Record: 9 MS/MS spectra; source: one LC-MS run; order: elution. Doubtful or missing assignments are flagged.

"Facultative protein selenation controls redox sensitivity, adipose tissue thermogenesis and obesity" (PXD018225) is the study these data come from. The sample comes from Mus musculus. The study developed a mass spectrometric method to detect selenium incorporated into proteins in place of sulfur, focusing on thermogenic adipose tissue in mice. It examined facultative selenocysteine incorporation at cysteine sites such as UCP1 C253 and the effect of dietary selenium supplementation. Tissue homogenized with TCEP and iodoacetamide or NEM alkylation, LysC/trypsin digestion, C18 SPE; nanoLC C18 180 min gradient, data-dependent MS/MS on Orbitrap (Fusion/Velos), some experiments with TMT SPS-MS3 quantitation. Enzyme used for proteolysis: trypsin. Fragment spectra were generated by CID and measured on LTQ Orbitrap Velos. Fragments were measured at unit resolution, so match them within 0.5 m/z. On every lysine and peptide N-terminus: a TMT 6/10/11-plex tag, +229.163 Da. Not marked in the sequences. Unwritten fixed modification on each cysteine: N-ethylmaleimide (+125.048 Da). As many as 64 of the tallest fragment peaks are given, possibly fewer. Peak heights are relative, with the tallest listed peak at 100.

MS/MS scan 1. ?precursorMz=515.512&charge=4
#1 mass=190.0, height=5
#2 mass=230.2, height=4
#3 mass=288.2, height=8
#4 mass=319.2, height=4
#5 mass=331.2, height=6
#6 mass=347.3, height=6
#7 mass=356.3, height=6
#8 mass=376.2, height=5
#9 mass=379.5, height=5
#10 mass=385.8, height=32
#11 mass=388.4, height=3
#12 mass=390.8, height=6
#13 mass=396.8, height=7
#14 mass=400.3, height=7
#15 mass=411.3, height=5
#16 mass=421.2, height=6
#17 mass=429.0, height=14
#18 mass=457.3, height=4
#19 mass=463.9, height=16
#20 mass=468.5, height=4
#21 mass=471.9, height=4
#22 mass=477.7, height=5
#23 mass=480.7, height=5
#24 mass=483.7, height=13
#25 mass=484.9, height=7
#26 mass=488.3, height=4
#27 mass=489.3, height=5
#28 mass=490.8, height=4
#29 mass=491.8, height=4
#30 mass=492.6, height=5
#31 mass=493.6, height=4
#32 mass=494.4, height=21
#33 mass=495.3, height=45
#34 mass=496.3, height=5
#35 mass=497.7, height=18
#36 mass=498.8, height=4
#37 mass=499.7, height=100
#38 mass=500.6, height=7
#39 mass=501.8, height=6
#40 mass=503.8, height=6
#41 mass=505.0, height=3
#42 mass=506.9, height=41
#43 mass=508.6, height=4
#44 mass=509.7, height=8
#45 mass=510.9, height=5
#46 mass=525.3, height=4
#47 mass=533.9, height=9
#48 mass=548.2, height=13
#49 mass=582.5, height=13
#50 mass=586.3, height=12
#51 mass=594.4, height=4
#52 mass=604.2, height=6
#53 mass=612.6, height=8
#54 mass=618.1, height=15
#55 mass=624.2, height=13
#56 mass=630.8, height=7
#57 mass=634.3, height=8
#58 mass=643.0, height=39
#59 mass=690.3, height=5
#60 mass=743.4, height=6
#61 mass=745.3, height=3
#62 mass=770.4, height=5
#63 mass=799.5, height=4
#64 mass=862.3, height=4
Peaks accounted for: no ion series assigned
Interpretation: no peptide assigned
Measured neutral mass: 2058.019 Da

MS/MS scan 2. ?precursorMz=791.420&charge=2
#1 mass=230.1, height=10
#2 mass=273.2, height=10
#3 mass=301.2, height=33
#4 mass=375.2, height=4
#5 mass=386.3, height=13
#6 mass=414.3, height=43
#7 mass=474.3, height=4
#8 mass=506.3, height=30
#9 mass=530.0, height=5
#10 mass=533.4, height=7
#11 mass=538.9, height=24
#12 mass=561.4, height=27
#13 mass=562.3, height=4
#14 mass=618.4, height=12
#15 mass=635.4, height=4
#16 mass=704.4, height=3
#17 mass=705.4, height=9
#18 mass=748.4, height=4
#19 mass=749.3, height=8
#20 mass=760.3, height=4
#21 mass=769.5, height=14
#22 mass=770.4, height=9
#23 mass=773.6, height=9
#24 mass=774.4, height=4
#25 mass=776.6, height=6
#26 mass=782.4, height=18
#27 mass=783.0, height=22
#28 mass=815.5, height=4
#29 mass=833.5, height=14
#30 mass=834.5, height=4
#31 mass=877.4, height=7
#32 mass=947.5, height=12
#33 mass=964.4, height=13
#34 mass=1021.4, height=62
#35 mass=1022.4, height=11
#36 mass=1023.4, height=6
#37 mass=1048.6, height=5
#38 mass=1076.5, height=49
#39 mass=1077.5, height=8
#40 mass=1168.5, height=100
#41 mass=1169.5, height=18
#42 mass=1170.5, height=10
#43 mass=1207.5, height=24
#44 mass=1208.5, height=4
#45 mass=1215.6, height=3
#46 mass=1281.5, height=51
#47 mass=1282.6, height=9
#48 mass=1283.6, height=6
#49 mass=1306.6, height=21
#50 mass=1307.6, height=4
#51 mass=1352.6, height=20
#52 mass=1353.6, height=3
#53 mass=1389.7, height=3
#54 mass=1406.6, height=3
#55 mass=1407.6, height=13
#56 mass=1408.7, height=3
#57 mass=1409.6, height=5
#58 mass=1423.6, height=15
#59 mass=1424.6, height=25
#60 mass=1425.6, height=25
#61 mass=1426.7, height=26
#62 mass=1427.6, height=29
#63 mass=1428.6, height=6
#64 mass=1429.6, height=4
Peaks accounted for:
- y3, 375.2
- y4, 506.3
- y5, 635.4
- y6, 749.3
- y7, 877.4
- y8, 964.4
- y9, 1021.4
- y10, 1168.5
- y11, 1281.5
- b1, 301.2
- b2, 414.3
- b3, 561.4
- b4, 618.4
- b5, 705.4
- b6, 833.5
- b7, 947.5
- b8, 1076.5
- b9, 1207.5
- b10, 1306.6
- b11, 1407.6
- b6-H2O, 815.5
- b11-H2O, 1389.7
- a1, 273.2
- a2, 386.3
- a3, 533.4
- a8, 1048.6
- p-H2O^2+, 782.4
- b3 M+1, 562.3
- b6 M+1, 834.5
- y9 M+1, 1022.4
- b8 M+1, 1077.5
- y10 M+1, 1169.5
- b9 M+1, 1208.5
- y11 M+1, 1282.6
- b10 M+1, 1307.6
- b11 M+1, 1408.7
Interpretation: AIFGSQNEMVTR
ID confidence: high
PTMs: only the fixed ones
Matched intensity: 68%
Bonds covered: 11 of 11
Measured neutral mass: 1580.825 Da

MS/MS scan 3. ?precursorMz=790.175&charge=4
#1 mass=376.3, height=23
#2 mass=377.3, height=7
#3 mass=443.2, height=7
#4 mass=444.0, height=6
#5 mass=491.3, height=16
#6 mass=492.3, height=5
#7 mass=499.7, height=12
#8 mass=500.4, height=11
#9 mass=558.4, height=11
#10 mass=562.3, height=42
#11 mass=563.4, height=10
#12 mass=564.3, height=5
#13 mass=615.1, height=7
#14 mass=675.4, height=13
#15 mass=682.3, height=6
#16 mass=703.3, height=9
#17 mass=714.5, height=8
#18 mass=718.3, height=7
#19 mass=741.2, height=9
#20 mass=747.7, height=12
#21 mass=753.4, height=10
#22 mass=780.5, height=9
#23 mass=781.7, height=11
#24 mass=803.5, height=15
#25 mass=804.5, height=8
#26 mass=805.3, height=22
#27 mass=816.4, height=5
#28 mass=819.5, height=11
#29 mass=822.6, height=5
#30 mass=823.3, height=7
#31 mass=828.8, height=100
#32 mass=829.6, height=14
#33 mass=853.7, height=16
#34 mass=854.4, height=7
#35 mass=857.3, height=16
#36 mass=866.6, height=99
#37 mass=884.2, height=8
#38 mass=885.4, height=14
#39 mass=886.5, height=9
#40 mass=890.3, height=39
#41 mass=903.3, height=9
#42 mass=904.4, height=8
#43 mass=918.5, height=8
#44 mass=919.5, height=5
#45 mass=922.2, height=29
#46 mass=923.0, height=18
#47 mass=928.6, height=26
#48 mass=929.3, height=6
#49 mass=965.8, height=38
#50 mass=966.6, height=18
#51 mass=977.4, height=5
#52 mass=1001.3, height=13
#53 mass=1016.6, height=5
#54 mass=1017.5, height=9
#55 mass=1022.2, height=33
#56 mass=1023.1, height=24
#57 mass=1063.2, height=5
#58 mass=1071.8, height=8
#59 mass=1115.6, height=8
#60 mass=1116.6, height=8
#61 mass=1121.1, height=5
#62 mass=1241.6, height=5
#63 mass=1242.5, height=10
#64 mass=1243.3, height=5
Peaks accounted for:
- y1, 376.3
- y5, 816.4
- y6, 903.3
- y7, 1017.5
- y14^2+, 922.2
- y20^2+, 1242.5
- b4, 675.4
- a3, 500.4
- b6 or y6-H2O, 885.4
- y1 M+1, 377.3
Interpretation: QAVM[Oxidation]LPEGEDLNEWIAVNSVPFPK
ID confidence: medium
Measured neutral mass: 3156.671 Da

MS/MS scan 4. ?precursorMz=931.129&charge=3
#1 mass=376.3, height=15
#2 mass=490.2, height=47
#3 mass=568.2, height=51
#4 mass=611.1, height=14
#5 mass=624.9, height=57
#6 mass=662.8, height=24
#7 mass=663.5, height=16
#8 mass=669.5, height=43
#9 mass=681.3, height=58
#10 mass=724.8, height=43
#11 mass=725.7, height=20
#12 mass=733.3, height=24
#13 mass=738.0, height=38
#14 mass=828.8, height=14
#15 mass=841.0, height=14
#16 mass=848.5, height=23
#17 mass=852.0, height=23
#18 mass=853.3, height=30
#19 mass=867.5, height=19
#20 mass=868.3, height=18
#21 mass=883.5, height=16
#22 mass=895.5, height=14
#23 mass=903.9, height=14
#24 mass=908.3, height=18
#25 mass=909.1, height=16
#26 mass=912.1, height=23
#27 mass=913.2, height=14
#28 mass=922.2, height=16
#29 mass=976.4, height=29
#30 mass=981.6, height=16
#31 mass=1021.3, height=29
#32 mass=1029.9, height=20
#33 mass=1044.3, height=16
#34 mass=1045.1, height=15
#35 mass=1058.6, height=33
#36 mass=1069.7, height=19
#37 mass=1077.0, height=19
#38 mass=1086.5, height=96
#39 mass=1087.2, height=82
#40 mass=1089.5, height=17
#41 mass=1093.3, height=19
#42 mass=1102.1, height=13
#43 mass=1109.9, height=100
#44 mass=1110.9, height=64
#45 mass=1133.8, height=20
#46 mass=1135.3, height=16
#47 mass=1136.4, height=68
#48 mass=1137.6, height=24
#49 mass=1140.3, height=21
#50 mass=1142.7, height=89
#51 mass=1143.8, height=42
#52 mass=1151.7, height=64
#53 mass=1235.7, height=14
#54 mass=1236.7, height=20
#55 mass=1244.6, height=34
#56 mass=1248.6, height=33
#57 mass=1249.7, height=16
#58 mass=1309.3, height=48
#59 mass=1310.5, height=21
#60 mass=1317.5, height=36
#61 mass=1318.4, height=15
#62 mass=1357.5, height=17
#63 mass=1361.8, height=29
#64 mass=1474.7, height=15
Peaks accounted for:
- y4, 490.2
- y7, 733.3
- y8, 848.5
- y9, 976.4
- y10, 1089.5
- y11, 1317.5
- y14^2+, 828.8
- b3, 611.1
- b5, 853.3
- b9, 1248.6
- b9^2+, 624.9
- b10, 1361.8
- b11, 1474.7
- b11^2+, 738.0
- b12^2+, 852.0
- b13^2+, 908.3
- b15^2+, 1029.9
- b16^2+, 1058.6
- b17^2+, 1102.1
- b18^2+, 1151.7
- b20^2+, 1244.6
- b21^2+, 1309.3
- b18-H2O^2+, 1142.7
- b20-H2O^2+, 1235.7
- b9 M+1, 1249.7
- y11 M+1, 1318.4
Interpretation: AYM[Oxidation]QNPNAIILCIQDGSVDAER
ID confidence: fairly high
PTMs: oxidation on M3
Matched intensity: 41%
Bonds covered: 15 of 21
Measured neutral mass: 2790.365 Da

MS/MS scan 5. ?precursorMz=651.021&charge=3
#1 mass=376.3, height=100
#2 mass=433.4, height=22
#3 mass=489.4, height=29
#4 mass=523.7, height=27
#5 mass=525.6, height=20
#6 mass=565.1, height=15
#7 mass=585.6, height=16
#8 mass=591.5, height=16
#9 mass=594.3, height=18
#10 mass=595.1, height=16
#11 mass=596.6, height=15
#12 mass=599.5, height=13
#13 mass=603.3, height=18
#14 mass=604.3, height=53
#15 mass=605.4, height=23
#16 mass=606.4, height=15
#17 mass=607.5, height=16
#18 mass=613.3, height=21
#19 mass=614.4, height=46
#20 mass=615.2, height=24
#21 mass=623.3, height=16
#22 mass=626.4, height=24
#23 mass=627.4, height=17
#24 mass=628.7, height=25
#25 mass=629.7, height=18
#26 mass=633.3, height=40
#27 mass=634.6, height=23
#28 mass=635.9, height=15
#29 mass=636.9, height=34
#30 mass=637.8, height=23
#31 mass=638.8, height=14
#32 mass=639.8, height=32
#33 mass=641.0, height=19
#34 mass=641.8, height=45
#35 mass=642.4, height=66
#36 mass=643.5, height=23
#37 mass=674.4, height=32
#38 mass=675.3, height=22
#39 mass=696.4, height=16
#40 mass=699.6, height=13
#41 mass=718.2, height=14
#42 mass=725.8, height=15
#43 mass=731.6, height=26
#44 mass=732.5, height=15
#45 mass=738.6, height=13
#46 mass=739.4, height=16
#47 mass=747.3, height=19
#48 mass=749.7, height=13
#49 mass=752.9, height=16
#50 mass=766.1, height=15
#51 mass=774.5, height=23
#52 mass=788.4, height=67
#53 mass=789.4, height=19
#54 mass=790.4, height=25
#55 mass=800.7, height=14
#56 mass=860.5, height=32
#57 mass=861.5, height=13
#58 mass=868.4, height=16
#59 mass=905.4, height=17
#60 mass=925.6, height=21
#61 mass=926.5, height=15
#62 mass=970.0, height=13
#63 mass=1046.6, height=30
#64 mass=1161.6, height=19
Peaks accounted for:
- y1, 376.3
- y2, 489.4
- y3, 604.3
- y4, 790.4
- b5, 860.5
- b6, 1046.6
- b6^2+, 523.7
- b7, 1161.6
- b8^2+, 674.4
- b10^2+, 788.4
- y3 M+1, 605.4
- b5 M+1, 861.5
Interpretation: EQM[Oxidation]ILWDWDLK
ID confidence: high
PTMs: oxidation on M3
Matched intensity: 29%
Bonds covered: 6 of 10
Measured neutral mass: 1950.041 Da

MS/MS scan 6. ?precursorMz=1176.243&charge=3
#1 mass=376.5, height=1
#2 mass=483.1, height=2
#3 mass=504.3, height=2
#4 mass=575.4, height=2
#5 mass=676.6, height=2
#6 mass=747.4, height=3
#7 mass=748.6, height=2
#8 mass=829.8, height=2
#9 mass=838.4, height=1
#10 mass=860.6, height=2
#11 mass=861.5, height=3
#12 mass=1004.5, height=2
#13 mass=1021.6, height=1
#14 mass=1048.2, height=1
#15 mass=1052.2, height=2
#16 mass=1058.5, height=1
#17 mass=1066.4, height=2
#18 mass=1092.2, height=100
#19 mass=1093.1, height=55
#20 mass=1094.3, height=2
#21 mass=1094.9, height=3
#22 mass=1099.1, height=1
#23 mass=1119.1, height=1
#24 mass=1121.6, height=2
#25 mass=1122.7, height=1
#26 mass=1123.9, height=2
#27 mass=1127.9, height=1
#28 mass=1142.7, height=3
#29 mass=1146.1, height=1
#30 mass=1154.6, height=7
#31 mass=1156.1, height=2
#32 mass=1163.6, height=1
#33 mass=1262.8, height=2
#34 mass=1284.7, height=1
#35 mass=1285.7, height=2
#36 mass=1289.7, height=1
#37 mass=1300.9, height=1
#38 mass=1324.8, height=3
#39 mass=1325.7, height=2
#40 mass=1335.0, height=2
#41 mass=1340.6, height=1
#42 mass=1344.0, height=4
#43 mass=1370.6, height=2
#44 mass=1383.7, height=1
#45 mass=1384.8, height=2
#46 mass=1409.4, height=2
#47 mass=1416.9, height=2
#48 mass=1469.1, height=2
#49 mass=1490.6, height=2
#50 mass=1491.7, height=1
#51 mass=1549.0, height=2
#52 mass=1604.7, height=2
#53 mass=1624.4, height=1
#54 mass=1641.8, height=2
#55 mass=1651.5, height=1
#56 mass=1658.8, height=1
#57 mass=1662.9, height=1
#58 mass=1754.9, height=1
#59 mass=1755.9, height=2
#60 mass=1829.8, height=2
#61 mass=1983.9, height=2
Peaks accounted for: no ion series assigned
Interpretation: no peptide assigned
Measured neutral mass: 3525.707 Da

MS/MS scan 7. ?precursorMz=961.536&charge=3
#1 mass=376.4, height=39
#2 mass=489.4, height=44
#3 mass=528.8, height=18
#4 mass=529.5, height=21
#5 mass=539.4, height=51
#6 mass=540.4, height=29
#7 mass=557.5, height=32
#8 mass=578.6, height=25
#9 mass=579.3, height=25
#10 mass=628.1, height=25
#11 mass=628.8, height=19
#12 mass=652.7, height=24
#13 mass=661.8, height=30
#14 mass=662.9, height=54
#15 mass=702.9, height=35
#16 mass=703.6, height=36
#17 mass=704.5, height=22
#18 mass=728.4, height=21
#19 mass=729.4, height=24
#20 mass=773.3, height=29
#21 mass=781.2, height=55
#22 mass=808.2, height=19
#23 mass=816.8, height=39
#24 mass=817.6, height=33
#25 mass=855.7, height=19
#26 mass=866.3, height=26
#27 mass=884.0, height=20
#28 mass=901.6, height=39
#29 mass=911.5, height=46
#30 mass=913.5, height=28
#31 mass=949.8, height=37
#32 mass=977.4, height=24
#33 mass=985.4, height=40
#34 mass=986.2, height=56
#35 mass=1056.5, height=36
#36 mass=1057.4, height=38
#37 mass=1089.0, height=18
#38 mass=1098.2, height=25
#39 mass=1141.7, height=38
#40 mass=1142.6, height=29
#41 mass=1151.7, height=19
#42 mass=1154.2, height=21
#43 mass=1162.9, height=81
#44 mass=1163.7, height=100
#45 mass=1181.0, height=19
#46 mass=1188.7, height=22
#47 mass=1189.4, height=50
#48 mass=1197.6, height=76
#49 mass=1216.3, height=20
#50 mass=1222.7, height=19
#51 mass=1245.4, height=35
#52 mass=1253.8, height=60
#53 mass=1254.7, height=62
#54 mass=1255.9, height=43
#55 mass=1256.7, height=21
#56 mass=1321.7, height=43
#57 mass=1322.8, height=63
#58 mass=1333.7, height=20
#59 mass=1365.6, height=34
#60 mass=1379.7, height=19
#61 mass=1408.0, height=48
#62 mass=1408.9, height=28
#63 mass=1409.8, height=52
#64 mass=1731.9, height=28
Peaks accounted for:
- y1, 376.4
- y2, 489.4
- y5, 773.3
- y7, 901.6
- y9, 1151.7
- y11, 1379.7
- y17^2+, 985.4
- y20^2+, 1163.7
- b3, 557.5
- b10, 1333.7
- b11^2+, 702.9
- b13^2+, 816.8
- b14, 1731.9
- b21^2+, 1197.6
- b3-H2O, 539.4
- b21-H2O^2+, 1188.7
- b22-H2O^2+, 1245.4
- a3, 529.5
Interpretation: IITM[Oxidation]LPSSMNAVEVYSGANGILK
ID confidence: fairly high
Alternatives: IITMLPSSM[Oxidation]NAVEVYSGANGILK - very low
PTMs: oxidation on M4
Matched intensity: 31%
Bonds covered: 11 of 22
Measured neutral mass: 2881.586 Da

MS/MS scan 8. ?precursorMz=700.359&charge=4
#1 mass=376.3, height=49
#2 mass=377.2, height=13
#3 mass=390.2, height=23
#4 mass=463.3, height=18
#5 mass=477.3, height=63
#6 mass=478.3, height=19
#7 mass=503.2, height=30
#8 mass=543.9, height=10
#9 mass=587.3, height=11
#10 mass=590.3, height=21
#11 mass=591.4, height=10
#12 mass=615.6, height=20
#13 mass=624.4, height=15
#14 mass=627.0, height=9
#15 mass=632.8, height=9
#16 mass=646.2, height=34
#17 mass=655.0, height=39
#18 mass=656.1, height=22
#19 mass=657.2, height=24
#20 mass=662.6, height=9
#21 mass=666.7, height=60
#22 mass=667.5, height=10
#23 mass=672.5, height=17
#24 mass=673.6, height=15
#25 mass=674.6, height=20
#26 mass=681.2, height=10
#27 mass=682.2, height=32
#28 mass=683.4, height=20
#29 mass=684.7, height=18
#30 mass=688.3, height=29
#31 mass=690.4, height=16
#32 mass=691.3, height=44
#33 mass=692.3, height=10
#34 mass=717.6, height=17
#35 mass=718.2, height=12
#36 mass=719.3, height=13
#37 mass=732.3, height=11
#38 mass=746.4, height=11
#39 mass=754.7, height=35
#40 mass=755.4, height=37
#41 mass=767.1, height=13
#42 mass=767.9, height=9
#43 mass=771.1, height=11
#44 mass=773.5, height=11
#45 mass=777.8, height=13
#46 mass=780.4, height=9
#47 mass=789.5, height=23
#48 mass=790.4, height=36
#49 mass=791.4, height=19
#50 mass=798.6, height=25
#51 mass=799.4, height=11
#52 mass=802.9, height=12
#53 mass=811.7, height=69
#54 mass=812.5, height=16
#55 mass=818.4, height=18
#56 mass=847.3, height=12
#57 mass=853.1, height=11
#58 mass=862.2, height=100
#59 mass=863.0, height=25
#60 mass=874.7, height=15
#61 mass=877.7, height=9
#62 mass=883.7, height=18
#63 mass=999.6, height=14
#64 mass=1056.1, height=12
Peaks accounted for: no ion series assigned
Interpretation: not identified
Measured neutral mass: 2797.407 Da

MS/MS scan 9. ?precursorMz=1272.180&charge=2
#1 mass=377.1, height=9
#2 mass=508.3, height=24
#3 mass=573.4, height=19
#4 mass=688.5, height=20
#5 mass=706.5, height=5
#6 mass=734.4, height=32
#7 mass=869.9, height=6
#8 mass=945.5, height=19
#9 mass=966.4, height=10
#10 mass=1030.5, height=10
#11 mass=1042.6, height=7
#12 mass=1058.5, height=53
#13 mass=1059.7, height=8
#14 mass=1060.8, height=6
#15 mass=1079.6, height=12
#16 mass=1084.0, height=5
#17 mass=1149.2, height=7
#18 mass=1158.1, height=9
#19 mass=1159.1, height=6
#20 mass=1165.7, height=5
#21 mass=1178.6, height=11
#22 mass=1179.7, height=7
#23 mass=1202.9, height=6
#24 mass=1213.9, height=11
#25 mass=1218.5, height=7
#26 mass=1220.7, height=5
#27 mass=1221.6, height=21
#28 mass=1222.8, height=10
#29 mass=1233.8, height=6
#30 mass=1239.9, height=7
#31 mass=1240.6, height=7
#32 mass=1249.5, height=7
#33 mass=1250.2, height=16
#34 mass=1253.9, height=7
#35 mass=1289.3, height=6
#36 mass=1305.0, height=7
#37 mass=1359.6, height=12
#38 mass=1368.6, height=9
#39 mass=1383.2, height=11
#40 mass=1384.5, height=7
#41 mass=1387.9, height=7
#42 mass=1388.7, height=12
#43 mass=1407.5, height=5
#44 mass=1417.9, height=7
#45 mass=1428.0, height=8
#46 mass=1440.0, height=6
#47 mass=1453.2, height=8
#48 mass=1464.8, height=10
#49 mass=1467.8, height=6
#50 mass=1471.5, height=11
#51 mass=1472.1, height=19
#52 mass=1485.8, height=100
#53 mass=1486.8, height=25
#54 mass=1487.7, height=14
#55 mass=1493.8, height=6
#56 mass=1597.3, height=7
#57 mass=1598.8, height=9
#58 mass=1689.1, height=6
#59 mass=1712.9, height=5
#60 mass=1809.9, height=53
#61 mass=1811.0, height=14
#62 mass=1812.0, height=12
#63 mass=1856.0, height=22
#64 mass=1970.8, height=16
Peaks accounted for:
- y5, 573.4
- y6, 688.5
- y8, 966.4
- y9, 1079.6
- y10, 1178.6
- y12, 1388.7
- y13, 1485.8
- y14, 1598.8
- y15, 1712.9
- y16, 1809.9
- y19^2+, 1084.0
- b1, 377.1
- b2, 508.3
- b4, 734.4
- b6, 945.5
- b7, 1058.5
- b11, 1464.8
- b14, 1856.0
- y13-H2O, 1467.8
- a4, 706.5
- a7, 1030.5
- b7 M+1, 1059.7
- y10 M+1, 1179.7
- y13 M+1, 1486.8
- y16 M+1, 1811.0
Interpretation: FMPEPNLPPLVLYDDTSLPR
ID confidence: high
PTMs: only the fixed ones
Matched intensity: 59%
Bonds covered: 12 of 19
Measured neutral mass: 2542.345 Da